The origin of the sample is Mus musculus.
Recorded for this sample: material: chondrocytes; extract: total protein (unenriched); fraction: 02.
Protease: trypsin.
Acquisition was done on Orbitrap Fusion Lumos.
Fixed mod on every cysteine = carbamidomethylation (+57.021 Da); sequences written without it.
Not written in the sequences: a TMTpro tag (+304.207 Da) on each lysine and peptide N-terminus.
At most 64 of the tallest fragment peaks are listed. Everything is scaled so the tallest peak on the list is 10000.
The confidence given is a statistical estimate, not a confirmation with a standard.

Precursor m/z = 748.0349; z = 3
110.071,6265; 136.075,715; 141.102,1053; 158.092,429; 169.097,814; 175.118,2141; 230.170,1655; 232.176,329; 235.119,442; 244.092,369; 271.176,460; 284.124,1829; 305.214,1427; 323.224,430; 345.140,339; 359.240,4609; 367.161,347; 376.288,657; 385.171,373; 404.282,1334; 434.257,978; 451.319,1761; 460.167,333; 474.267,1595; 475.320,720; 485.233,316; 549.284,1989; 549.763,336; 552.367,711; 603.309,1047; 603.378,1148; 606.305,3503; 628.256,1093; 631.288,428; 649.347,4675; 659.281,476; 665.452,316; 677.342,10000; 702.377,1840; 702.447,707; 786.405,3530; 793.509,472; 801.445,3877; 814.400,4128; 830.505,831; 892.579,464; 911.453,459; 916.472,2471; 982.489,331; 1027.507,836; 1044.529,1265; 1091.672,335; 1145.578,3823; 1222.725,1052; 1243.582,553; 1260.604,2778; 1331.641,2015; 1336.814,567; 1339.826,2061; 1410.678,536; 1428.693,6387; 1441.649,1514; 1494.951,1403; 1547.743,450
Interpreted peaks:
175.118 → y1
359.240 → y3
474.267 → y4
603.309 → y5
702.377 → y6
801.445 → y7
916.472 → y8
1044.529 → y9
1145.578 → y10
1260.604 → y11
1331.641 → y12
1428.693 → y13
434.257 → b1
549.284 → b2
606.305 → b3
677.342 → b4
814.400 → b5
911.453 → b6
982.489 → b7
1441.649 → b11
158.092 → y1-NH3
271.176 → y2-NH3
1027.507 → y9-NH3
1243.582 → y11-NH3
1410.678 → y13-H2O
1547.743 → y14-H2O
649.347 → a4
786.405 → a5
141.102 → internal PA-CO
169.097 → internal PA
235.119 → internal HP
244.092 → internal QD
284.124 → internal PAD
345.140 → internal DTQ
385.171 → internal PADT
460.167 → internal DTQD
628.256 → internal PADTQD
110.071 → imm H
305.214 → cleaved tag
Sequences that fit:
- EDGAHPADTQDVVEDALR, 99%
Molecular formula: C87[13C]7H149N25[15N]2O36
Precursor error: -0.2 ppm
Bonds covered: 16 of 17
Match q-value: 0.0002
Precursor neutral mass: 2241.083 Da
Residues whose order the peaks leave open: A16-L17